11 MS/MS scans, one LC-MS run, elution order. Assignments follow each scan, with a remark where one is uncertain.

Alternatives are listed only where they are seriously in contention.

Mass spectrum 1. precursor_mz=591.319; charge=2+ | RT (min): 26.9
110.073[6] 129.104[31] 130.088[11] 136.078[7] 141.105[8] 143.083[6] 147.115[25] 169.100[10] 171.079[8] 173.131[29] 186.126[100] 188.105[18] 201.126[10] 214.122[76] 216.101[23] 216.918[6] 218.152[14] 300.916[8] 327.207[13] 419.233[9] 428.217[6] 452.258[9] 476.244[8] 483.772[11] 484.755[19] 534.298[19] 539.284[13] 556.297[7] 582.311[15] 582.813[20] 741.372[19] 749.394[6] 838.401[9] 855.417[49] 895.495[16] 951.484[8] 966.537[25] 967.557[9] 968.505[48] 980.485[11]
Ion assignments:
mz,ion
129.104,y1-H2O
130.088,y1-NH3
136.078,immonium Y
147.115,y1
188.105,a2
201.126,y2-NH3
216.101,b2
218.152,y2
419.233,int(IAYA)
452.258,y4
483.772,y9²⁺
534.298,y10²⁺
582.311,precursor-H2O²⁺
582.813,precursor-H2O²⁺ 13C
895.495,y8
966.537,y9
Top candidate: NTASDKIAYAK
Confidence in the match: secure
PTMs: none
Protein: Serine--tRNA ligase (serS, A0A9Q3SWU9)
Protein positions: 53-63

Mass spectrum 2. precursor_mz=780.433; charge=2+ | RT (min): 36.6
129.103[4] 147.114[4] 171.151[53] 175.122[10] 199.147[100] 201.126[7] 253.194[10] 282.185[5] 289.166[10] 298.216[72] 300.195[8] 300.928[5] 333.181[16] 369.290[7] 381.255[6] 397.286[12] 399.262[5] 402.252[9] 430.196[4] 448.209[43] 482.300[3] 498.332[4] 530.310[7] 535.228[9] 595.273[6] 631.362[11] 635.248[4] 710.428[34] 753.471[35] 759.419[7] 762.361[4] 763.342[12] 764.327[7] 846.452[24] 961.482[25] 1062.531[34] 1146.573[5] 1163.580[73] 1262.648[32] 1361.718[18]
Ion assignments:
mz,ion
171.151,a2
175.122,y1
199.147,b2
201.126,int(VT)
282.185,int(VVT-H2O)
289.166,y2
298.216,b3
300.195,int(VVT)
369.290,a4
397.286,b4
399.262,int(VVVT)
402.252,y3
498.332,b5
530.310,y4
631.362,y5
759.419,y6
846.452,y7
961.482,y8
1062.531,y9
1163.580,y10
1262.648,y11
1361.718,y12
Top candidate: VVVVTTDSQTQINR
Confidence in the match: secure
PTMs: none
Protein: Dephospho-CoA kinase (coaE, A0A9Q3SYY1)
Protein positions: 130-143

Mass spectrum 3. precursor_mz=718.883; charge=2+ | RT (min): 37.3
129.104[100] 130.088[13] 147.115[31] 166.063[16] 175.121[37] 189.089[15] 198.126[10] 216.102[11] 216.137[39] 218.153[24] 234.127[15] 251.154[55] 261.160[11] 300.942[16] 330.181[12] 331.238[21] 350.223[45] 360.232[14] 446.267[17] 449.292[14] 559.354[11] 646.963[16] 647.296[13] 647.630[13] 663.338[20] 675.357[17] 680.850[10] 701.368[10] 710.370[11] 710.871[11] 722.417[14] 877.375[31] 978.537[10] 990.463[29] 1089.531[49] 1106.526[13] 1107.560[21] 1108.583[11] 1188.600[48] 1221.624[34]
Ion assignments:
mz,ion
129.104,y1-H2O
130.088,y1-NH3
147.115,y1
198.126,b2-H2O
216.137,b2
218.153,y2
330.181,b3
331.238,y3
446.267,y4
559.354,y5
710.370,precursor-NH3²⁺
710.871,precursor-NH3²⁺ 13C
722.417,y6
978.537,y8
1106.526,b9
1221.624,y10
Top candidate: SKNEQQYLDLAK
Confidence in the match: secure
PTMs: none
Another precursor seems to contribute: IHVVLGNDETGER (2+), giving y1 175.121, b2 251.154, b3 350.223, b4 449.292, y8 877.375, y9 990.463, y10 1089.531, y11 1188.600

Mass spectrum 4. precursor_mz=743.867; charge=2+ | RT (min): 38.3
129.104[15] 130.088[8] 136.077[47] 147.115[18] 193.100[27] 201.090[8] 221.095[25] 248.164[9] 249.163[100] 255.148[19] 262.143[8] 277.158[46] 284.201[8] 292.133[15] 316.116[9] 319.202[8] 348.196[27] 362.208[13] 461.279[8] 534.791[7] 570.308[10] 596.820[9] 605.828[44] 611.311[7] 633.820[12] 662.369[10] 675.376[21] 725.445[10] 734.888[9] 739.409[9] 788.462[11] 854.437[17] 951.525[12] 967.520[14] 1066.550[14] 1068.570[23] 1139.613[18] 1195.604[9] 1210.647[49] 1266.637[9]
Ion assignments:
mz,ion
129.104,y1-H2O
130.088,y1-NH3
136.077,immonium Y
147.115,y1
193.100,a2
221.095,b2
262.143,y2
292.133,b3
316.116,int(AED)
633.820,y11²⁺
675.376,y6
788.462,y7
951.525,y8
1066.550,y9
1195.604,y10
1266.637,y11
Top candidate: GYAEDYLGEKVDK
Confidence in the match: secure
PTMs: none
Another precursor seems to contribute: YIAATIDKYEATK (2+), giving y2 248.164, b2 277.158, y3 319.202, b3 348.196, y5 611.311, y6 739.409, y7 854.437, y8 967.520, y9 1068.570, y10 1139.613, y11 1210.647

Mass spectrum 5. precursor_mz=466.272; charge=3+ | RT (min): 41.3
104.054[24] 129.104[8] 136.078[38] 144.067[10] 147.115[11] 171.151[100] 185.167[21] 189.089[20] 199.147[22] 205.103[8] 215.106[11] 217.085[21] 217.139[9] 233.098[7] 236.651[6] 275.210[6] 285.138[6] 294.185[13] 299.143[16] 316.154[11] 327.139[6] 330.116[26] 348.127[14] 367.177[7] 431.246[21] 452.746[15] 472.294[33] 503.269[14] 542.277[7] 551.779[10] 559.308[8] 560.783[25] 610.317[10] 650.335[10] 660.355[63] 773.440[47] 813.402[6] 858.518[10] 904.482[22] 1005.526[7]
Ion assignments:
mz,ion
129.104,y1-H2O
136.078,immonium Y
147.115,y1
185.167,a2
275.210,y2
610.317,b5
858.518,y8
Top candidate: VIYYANLAVDKK
Confidence in the match: probable
PTMs: none
Protein: Helix-turn-helix transcriptional regulator (C122C_1533, A0A9Q3SVL9)
Protein positions: 132-143

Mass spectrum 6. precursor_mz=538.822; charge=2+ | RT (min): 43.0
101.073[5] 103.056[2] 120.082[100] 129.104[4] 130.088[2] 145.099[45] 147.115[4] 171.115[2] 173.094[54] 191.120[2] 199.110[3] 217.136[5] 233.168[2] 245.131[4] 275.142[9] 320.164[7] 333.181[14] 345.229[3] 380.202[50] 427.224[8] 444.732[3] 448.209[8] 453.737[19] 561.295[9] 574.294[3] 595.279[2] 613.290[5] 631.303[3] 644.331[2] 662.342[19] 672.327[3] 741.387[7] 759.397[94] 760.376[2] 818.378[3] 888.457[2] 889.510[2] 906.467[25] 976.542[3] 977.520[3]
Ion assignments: no assignments
Top candidate: NPDLLIHVR
Confidence in the match: uncertain

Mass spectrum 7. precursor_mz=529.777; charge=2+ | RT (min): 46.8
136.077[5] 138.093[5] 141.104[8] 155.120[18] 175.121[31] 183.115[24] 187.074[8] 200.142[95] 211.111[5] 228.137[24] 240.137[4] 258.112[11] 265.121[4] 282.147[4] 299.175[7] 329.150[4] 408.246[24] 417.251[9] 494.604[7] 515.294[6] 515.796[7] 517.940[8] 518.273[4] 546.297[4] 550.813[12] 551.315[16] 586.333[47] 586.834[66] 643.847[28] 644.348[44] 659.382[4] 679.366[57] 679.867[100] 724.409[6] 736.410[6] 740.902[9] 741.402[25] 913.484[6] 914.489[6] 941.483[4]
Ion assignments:
mz,ion
136.077,immonium Y
724.409,y6
Top candidate: NGYPLYFGK
Confidence in the match: uncertain

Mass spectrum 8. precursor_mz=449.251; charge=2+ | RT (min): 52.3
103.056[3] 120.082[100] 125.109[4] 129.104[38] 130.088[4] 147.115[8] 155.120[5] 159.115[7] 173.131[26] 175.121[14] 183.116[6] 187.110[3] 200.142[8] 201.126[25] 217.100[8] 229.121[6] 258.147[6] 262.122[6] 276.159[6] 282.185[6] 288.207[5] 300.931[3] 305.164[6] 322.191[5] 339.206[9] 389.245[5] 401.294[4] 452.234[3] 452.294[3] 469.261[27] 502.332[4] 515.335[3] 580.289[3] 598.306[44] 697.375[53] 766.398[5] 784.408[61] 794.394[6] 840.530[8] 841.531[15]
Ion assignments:
mz,ion
120.082,immonium F
159.115,int(SV-CO)
173.131,a2
175.121,y1
183.116,b2-H2O
187.110,int(SV)
201.126,b2
229.121,int(VE)
282.185,b3-H2O
305.164,y2-NH3
322.191,y2
452.234,y3-NH3
469.261,y3
580.289,y4-H2O
598.306,y4
697.375,y5
766.398,y6-H2O
784.408,y6
Top candidate: LSVEFFR
Confidence in the match: secure
PTMs: none

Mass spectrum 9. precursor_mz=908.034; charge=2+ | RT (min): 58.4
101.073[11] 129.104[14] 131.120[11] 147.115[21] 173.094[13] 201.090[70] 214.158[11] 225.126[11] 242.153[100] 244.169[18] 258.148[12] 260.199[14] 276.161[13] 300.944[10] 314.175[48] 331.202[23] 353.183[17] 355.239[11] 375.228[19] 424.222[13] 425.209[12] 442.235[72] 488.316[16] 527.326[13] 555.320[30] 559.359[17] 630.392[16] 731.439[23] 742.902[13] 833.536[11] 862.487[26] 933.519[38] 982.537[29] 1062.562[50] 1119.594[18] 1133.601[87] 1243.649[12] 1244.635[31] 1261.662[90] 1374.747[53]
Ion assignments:
mz,ion
129.104,y1-H2O
147.115,y1
260.199,y2
833.536,b8
982.537,y8
1119.594,y9
Top candidate: LLSLGLVHPAYDYILK
Confidence in the match: probable
PTMs: none
Another precursor seems to contribute: AELQIQAEAMTAALVEK (2+), giving b2 201.090, y2 276.161, b3 314.175, y3 375.228, b4 442.235, y4 488.316, b5 555.320, y6 630.392, y7 731.439, y8 862.487, y9 933.519, y10 1062.562, y11 1133.601, y12 1261.662, y13 1374.747

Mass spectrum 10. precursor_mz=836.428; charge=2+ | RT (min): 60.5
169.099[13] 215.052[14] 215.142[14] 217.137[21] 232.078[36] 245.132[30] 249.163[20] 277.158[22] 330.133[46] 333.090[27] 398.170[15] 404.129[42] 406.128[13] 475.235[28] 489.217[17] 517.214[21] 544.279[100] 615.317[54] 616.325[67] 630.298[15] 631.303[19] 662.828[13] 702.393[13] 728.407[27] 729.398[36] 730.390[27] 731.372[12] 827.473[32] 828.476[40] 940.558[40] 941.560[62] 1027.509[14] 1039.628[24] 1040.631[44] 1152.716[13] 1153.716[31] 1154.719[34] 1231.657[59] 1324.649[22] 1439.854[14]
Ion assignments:
mz,ion
249.163,a2
277.158,b2
662.828,y10²⁺
1027.509,y7
1324.649,y10
Top candidate: LYAPAEWLNYEFR
Confidence in the match: probable
PTMs: none

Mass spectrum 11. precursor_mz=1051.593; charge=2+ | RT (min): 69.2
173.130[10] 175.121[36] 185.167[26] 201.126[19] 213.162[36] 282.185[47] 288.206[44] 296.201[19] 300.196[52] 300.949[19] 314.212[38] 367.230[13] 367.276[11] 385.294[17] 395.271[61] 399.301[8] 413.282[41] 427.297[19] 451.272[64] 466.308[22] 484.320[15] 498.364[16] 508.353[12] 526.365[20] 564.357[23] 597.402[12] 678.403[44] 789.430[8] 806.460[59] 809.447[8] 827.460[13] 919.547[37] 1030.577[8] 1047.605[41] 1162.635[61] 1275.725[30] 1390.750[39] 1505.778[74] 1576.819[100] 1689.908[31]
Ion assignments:
mz,ion
173.130,int(LS-CO)
175.121,y1
185.167,a2
201.126,int(LS)
213.162,b2
282.185,b3-H2O
288.206,y2
296.201,int(LSL-H2O)
300.196,b3
314.212,int(LSL)
395.271,b4-H2O
413.282,b4
427.297,int(LSLL)
451.272,y3
508.353,b5-H2O
526.365,b5
564.357,y4
597.402,b6
678.403,y5
789.430,y6-NH3
806.460,y6
809.447,b8-H2O
827.460,b8
919.547,y7
1030.577,y8-NH3
1047.605,y8
1162.635,y9
1275.725,y10
1390.750,y11
1505.778,y12
1576.819,y13
1689.908,y14
Top candidate: VLSLLADDLDQLQNLYLR
Confidence in the match: secure
PTMs: none

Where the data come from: The enzyme used for digestion was trypsin. Fragmentation by HCD; spectra measured on Q Exactive HF-X.